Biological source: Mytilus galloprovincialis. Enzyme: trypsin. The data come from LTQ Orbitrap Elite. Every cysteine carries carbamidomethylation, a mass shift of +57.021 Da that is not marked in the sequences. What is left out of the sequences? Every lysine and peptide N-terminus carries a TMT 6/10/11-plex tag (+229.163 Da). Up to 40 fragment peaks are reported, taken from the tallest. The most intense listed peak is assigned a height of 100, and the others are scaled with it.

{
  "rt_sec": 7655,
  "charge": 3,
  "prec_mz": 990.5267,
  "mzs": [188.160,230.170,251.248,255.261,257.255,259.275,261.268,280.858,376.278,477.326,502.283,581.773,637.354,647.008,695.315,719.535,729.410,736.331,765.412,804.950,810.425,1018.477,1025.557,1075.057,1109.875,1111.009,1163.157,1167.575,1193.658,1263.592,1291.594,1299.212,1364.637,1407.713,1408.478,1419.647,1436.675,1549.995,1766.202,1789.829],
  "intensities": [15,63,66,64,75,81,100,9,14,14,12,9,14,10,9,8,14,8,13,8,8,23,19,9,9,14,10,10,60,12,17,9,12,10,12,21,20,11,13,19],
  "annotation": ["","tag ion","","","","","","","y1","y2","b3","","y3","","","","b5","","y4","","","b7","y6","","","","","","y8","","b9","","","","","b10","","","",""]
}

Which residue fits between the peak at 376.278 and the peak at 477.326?
Observed 101.048, residue mass 101.048, matched to threonine (T).

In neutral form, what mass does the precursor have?
Multiplying (m/z − 1.00728) by 3 gives a neutral mass of 2968.558 Da.

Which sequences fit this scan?
GTNLNCELCQKPAFIQCTK, firm, 99%